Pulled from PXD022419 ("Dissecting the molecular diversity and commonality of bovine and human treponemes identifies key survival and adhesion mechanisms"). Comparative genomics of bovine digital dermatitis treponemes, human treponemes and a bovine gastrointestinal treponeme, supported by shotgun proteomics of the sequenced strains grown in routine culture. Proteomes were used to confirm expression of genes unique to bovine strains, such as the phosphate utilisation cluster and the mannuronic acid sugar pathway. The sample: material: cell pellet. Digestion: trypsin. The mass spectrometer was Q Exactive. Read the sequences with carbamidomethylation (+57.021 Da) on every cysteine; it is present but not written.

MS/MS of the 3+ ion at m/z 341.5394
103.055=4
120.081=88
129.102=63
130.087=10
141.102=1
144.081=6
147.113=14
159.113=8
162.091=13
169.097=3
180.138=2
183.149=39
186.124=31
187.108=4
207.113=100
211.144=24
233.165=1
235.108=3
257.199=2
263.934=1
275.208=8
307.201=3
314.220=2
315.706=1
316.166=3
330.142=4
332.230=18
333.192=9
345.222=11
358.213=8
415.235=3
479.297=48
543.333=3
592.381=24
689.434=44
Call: VSFPLFGKK (prob. 0.99)
Modified residues: none | Intensity explained: 94% | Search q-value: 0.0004 | Measured neutral mass: 1021.596 Da | Order not fixed by the main ion series: V1-S2
Peak identities: y1+ at 147.113 | y2+ at 275.208 | y3+ at 332.230 | y4+ at 479.297 | y5+ at 592.381 | y6+ at 689.434 | y6++ at 345.222 | b2+ at 187.108 | y1-H2O+ at 129.102 | y1-NH3+ at 130.087 | y2-H2O+ at 257.199 | y3-H2O+ at 314.220 | b2-H2O+ at 169.097 | b3-H2O+ at 316.166 | a2+ at 159.113 | int. PL-CO at 183.149 | int. GK at 186.124 | int. SF-CO at 207.113 | int. PL at 211.144 | int. SF at 235.108 | int. FGK at 333.192 | int. FPL at 358.213 | int. PLFG at 415.235 | int. PLFGK at 543.333 | Imm-F at 120.081